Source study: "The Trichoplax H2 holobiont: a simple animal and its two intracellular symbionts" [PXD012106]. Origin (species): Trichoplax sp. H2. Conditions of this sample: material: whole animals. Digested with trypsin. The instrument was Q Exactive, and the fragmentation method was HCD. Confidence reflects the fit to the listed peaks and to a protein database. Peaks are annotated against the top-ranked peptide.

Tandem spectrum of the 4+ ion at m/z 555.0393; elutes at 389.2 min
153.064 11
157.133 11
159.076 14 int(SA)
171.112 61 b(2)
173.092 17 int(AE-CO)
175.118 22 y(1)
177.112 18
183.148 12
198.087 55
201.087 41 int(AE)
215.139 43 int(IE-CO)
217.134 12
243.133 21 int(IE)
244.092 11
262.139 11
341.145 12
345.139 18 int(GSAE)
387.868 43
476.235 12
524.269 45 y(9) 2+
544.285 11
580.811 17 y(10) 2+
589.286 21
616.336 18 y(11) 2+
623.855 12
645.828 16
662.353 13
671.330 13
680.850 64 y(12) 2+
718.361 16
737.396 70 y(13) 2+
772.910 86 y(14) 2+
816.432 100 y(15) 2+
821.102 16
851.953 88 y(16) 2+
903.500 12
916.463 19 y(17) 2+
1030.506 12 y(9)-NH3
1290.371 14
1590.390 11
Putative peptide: AVGSAEASAIEAIGKAEAERMR
P(correct): 99%
PTMs: none
Molecular formula: C91H157N29O33S
Mass error: +2.8 ppm
Matched intensity: 67%
Cleavages seen: 11 of 21
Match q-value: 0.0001
Residues the ladder does not order: A1-V2, G3-A5, G14-M21